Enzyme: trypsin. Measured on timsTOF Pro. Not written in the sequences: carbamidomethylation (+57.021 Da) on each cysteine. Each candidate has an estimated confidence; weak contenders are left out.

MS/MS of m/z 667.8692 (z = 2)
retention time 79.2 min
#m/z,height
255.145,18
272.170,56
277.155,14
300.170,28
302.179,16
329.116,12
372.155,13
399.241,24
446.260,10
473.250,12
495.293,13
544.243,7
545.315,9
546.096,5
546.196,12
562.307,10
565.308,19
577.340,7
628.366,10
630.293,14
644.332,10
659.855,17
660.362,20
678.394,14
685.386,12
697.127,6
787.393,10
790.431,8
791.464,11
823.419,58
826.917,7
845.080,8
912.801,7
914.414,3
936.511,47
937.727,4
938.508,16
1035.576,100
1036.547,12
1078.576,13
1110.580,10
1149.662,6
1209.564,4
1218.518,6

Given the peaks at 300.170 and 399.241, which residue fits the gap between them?
A residue mass of 99.068, that of valine (V), matches the observed gap of 99.071.

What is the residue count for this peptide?
Length: 11 residues.

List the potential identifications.
WLVLYDVIADK
Confidence: secure, 99%

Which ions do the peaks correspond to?
277.155 (internal LY); 300.170 (b2); 399.241 (b3); 446.260 (y4); 660.362 (y6); 823.419 (y7); 936.511 (y8); 1035.576 (y9)

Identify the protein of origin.
SusC/RagA family TonB-linked outer membrane protein (BKM63_19805, A0A1J7CKN1), residues 717 to 727.

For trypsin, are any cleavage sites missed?
No.